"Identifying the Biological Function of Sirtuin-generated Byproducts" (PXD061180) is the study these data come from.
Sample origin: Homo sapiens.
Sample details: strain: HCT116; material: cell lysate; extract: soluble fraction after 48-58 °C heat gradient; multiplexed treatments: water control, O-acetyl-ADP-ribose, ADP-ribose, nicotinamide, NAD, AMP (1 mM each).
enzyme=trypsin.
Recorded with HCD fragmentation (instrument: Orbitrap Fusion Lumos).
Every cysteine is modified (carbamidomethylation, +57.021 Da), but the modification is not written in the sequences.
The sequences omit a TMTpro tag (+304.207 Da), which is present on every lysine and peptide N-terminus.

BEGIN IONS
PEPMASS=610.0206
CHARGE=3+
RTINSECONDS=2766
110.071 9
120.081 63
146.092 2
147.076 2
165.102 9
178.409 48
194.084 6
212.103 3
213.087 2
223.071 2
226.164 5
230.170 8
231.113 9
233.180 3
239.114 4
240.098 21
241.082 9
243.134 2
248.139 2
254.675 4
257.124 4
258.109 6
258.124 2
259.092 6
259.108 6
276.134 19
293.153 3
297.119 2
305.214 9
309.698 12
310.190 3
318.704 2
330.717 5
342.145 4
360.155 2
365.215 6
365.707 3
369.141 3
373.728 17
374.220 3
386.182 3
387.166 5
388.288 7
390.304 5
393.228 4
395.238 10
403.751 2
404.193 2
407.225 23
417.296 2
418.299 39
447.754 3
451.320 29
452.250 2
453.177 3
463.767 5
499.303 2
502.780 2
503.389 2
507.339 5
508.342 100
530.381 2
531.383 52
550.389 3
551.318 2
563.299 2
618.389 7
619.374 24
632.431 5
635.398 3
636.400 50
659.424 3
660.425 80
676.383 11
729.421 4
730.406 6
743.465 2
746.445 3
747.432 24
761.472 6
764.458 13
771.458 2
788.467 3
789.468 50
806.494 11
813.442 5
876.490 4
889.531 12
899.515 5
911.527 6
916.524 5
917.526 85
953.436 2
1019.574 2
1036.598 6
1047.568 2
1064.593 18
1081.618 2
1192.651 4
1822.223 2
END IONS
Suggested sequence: LLEEQFQQGK - very strong, 99%
Modified residues: only the fixed ones | Error: +0.7 ppm | Matched intensity: 71% | Observed mass: 1827.040 Da | Order not shown by the fragments: none
Fragment assignments: 508.342 (y2), 917.526 (b5), 660.425 (b3), 120.081 (imm F), 531.383 (b2), 636.400 (y3), 789.468 (b4), 418.299 (b1), 451.320 (y1), 619.374 (y3-NH3), 747.432 (y4-NH3), 240.098 (internal EQ-H2O), 276.134 (internal QF), 1064.593 (b6), 764.458 (y4), 889.531 (a5), 241.082 (internal EE-H2O), 305.214 (cleaved tag), 618.389 (y3-H2O), 259.092 (internal EE), 911.527 (y5), 1036.598 (a6), 761.472 (a4), 258.109 (internal EQ), 632.431 (a3), 390.304 (a1), 226.164 (y1++), 899.515 (b5-H2O), 1192.651 (b7), 254.675 (y2++), 257.124 (internal QQ), 447.754 (y5-NH3++), 310.190 (y3-NH3++), 746.445 (y4-H2O), 374.220 (y4-NH3++), 771.458 (b4-H2O), 404.193 (internal QFQ), 503.389 (a2), 318.704 (y3++), 243.134 (internal LE), 1047.568 (b6-NH3), 248.139 (internal QF-CO)